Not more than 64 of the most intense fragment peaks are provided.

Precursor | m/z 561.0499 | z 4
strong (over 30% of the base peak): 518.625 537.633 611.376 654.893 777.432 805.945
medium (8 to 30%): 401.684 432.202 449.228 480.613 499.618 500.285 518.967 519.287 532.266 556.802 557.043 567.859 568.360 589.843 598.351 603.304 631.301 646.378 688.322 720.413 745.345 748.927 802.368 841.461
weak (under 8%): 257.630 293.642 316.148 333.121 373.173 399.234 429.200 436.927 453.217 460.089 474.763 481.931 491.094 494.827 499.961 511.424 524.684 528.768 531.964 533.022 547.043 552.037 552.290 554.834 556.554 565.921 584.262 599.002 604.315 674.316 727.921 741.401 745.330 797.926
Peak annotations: {"b6^2": 316.148, "int(GGMS)": 333.121, "b8^2": 373.173, "b9^2": 401.684, "b4": 432.202, "y11^3": 436.927, "y12^3": 480.613, "y13^3": 499.618, "y14^3": 518.625, "y15^3": 537.633, "prec-H2O^4": 556.554, "prec-NH3^4": 556.802, "y9^2": 567.859, "y9^2 isotope": 568.360, "a6": 603.304, "y10^2": 611.376, "b6": 631.301, "y11-NH3^2": 646.378, "y11^2": 654.893, "b7": 688.322, "y12^2": 720.413, "b8": 745.345, "y13^2": 748.927, "y14^2": 777.432, "b9": 802.368, "y15^2": 805.945, "y16^2": 841.461}
Peptide: MRGSQAGGGMSSFKTRVKSRI
Estimated confidence: 90%
Mods: none
Intensity explained: 71%
Cleavages seen: 9 of 20
Source protein: Seminal vesicle secretory protein 5 (Svs5, P30933)
Protein positions: 100-120
Organism: Mus musculus

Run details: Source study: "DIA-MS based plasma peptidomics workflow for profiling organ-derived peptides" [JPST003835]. Source species: Mus musculus. Sample details: material: muscle; extract: endogenous peptide extract. Keep in mind that nobody digested this sample with a protease before measuring it. MS/MS acquired on timsTOF HT.